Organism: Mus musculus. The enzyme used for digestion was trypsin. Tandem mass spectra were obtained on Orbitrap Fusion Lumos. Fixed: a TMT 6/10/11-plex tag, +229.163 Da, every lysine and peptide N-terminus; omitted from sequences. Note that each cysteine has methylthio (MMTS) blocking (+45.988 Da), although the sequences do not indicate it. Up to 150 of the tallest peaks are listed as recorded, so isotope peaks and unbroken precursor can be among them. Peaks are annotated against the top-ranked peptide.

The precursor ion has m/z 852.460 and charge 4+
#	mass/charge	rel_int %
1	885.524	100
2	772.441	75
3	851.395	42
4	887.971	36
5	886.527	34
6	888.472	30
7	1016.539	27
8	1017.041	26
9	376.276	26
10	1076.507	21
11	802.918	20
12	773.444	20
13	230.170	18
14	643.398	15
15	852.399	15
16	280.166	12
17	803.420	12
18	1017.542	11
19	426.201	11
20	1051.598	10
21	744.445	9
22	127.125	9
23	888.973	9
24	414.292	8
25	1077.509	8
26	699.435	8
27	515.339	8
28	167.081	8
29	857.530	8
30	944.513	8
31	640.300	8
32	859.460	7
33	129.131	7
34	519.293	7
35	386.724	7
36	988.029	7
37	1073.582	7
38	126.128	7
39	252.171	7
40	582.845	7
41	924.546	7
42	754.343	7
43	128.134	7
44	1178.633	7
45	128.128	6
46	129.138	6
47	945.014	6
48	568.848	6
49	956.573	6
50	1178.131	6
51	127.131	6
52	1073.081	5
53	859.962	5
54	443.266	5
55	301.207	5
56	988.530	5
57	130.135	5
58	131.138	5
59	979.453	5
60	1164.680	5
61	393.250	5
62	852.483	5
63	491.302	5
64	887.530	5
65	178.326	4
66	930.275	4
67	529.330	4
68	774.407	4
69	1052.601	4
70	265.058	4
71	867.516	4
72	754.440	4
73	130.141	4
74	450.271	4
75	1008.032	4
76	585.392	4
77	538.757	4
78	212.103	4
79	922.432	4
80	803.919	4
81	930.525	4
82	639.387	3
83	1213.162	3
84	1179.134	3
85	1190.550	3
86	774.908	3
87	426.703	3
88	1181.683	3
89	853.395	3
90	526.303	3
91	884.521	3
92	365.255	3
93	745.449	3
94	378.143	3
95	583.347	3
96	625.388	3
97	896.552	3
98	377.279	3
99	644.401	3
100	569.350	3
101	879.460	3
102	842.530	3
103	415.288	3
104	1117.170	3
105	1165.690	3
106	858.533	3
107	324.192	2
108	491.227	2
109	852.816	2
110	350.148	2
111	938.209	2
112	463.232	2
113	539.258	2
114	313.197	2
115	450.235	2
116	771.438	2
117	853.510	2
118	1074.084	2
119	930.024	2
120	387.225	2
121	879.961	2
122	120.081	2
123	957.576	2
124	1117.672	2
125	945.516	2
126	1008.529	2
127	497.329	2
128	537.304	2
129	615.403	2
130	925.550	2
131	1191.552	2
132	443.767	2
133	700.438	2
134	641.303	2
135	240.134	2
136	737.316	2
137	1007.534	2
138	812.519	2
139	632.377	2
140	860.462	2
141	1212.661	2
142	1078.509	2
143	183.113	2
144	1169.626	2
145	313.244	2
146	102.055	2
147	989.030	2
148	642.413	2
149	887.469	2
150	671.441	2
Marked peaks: 376.276 -> y1 +K; 491.302 -> y2 +D; 640.300 -> y3 +C; 754.343 -> y4 +N; 426.201 -> y5^2 +P; 922.432 -> y6 +A; 979.453 -> y7 +G; 1076.507 -> y8 +P; 538.757 -> y8^2; 1190.550 -> y9 +N; 774.407 -> y10^2 +K; 802.918 -> y11^2 +G; 859.460 -> y12^2 +L; 887.971 -> y13^2 +G; 944.513 -> y14^2 +I; 988.029 -> y15^2 +S; 1016.539 -> y16^2 +G; 1073.081 -> y17^2 +L; 301.207 -> b1 +A; 414.292 -> b2 +I; 515.339 -> b3 +T; 643.398 -> b4 +Q; 772.441 -> b5 +E; 885.524 -> b6 +L; 737.316 -> y4-17; 879.460 -> y13-17^2; 1007.534 -> y16-18^2; 1008.032 -> y16-17^2; 1212.661 -> y20-98^2; 497.329 -> b3-18; 625.388 -> b4-18; 867.516 -> b6-18; 1051.598 -> b8-98; 1164.680 -> b9-98; 1117.170 -> b18-98^2; 615.403 -> a4; 744.445 -> a5; 857.530 -> a6; 212.103 -> int NP; 265.058 -> int PS[Phospho]; 378.143 -> int LPS[Phospho]; 415.288 -> int GK; 491.227 -> int LPS[Phospho]L; 529.330 -> int GKN; 585.392 -> int GLGK; 642.413 -> int LGKN; 102.055 -> imm E; 230.170 -> tag ion; 126.128 -> reporter ion; 127.125 -> reporter ion; 127.131 -> reporter ion; 128.128 -> reporter ion; 128.134 -> reporter ion; 129.131 -> reporter ion; 129.138 -> reporter ion; 130.135 -> reporter ion; 130.141 -> reporter ion; 131.138 -> reporter ion; 377.279 -> y1 13C; 426.703 -> y5^2 13C; 539.258 -> y8^2 13C; 641.303 -> y3 13C; 644.401 -> b4 13C; 745.449 -> a5 13C; 773.444 -> b5 13C; 774.908 -> y10^2 13C; 803.420 -> y11^2 13C; 803.919 -> y11^2 13C2; 858.533 -> a6 13C; 859.962 -> y12^2 13C; 860.462 -> y12^2 13C2; 879.961 -> y13-17^2 13C; 886.527 -> b6 13C; 887.530 -> b6 13C2; 888.472 -> y13^2 13C; 888.973 -> y13^2 13C2; 945.014 -> y14^2 13C; 945.516 -> y14^2 13C2; 988.530 -> y15^2 13C; 989.030 -> y15^2 13C2; 1008.529 -> y16-17^2 13C; 1017.041 -> y16^2 13C; 1017.542 -> y16^2 13C2; 1052.601 -> b8-98 13C; 1073.582 -> y17^2 13C; 1074.084 -> y17^2 13C2; 1077.509 -> y8 13C; 1078.509 -> y8 13C2; 1117.672 -> b18-98^2 13C; 1165.690 -> b9-98 13C; 1191.552 -> y9 13C; 1213.162 -> y20-98^2 13C
Shortlist:
* AITQELPS[Phospho]LLGSIGLGKNPGAPNCDK (almost certain)
Modifications: phosphorylation on S8
Bond coverage: 23 of 25
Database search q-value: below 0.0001
Source protein: Sarcalumenin (Srl, Q7TQ48)
Location: 433-458